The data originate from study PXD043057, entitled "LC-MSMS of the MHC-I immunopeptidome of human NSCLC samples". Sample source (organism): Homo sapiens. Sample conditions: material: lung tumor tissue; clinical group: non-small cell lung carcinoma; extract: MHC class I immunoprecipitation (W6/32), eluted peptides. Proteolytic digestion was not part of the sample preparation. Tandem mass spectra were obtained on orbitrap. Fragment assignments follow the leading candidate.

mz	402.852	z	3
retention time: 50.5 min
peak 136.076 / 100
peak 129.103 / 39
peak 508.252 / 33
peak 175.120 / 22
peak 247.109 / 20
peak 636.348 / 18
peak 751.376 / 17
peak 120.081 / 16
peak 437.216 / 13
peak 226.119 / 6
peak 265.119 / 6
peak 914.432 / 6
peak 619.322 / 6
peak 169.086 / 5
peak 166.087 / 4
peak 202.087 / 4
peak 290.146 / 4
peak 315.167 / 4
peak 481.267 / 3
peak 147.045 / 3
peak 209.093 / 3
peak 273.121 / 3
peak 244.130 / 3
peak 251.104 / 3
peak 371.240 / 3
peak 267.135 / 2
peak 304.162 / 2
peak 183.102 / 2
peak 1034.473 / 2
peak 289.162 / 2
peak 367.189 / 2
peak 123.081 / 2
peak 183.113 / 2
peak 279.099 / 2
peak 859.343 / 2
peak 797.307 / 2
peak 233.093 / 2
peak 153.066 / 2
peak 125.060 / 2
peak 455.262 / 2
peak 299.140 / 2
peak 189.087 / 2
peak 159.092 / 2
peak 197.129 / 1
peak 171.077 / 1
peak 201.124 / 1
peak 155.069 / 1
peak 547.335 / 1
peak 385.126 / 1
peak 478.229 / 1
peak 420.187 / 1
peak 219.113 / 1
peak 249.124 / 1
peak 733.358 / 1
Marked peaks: y1+ at 175.120; y2+ at 290.146; y3+ at 437.216; y3++ at 219.113; y4+ at 508.252; y5+ at 636.348; y6+ at 751.376; y7+ at 914.432; y2-NH3+ at 273.121; y3-NH3+ at 420.187; y5-NH3+ at 619.322; y6-H2O+ at 733.358; y6-H2O++ at 367.189; a2+ at 265.119; internal DK at 244.130; internal YD-CO at 251.104; internal YD at 279.099; internal DKA at 315.167; internal YDKA at 478.229; F immonium at 120.081; Y immonium at 136.076
Likeliest peptide: EYYDKAFDR
Posterior probability: 99%
PTMs: none
Formula: C55H75N13O18
Calculated monoisotopic mass: 1205.5353 Da
Intensity explained: 67%
Cleavages seen: 7 of 8
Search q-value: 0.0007
Observed mass: 1205.534 Da